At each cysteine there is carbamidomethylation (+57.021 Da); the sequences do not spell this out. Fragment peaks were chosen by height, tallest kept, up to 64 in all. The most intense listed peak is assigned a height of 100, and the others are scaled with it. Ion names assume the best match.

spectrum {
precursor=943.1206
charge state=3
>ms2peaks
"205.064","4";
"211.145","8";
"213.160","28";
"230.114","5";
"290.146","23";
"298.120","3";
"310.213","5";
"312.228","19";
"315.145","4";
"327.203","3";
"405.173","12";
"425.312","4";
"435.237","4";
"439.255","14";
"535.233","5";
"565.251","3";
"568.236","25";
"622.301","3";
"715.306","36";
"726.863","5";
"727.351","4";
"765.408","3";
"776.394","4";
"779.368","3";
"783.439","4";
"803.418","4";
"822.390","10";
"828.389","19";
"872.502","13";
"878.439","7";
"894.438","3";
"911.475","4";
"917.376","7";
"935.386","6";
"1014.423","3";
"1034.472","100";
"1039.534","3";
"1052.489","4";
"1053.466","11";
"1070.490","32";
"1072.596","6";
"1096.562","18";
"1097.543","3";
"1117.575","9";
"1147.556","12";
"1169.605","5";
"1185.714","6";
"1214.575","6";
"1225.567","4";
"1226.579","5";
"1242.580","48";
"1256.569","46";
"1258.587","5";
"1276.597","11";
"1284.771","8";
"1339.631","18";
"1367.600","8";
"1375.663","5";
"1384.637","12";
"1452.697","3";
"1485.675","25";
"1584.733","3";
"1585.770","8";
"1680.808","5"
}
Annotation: 290.15 y_2; 405.17 y_3; 568.24 y_4; 715.31 y_5; 828.39 y_6; 1070.49 y_8; 1256.57 y_9; 1384.64 y_10; 1485.68 y_11; 1584.73 y_12; 213.16 b_2; 312.23 b_3; 425.31 b_4; 911.48 b_8; 1039.53 b_9; 1096.56 b_10; 1052.49 y_8-H2O; 1053.47 y_8-NH3; 1367.60 y_10-NH3; 765.41 b_7-NH3; 1226.58 b_11-NH3; 205.06 int(GM[Oxidation]); 230.11 int(TQ); 315.15 int(QW); 327.20 int(VLN)
Best candidate: VIVLNNEEQGM[Oxidation]VTQWQNLFYDDR 99%
Mods: oxidation on M11
Elemental formula: C124H187N33O41S
Mass error: +4.1 ppm
Intensity explained: 48%
Cleavages seen: 16 of 22
From protein: Acetolactate synthase (SMACR_01814, A0A8S9A3I5)

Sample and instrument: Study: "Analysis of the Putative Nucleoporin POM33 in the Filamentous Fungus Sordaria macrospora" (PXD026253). Organism of origin: Sordaria macrospora. Sample details: material: mycelium; medium: biomalt maize medium (BMM), liquid; time: 3 days growth; extract: anti-TagRFP-T pulldown, in-gel tryptic digest. Proteins were proteolysed with trypsin. These spectra were measured on Q Exactive HF. The peak lists were processed by MaxQuant, which moves fragments of known charge to their 1+ m/z.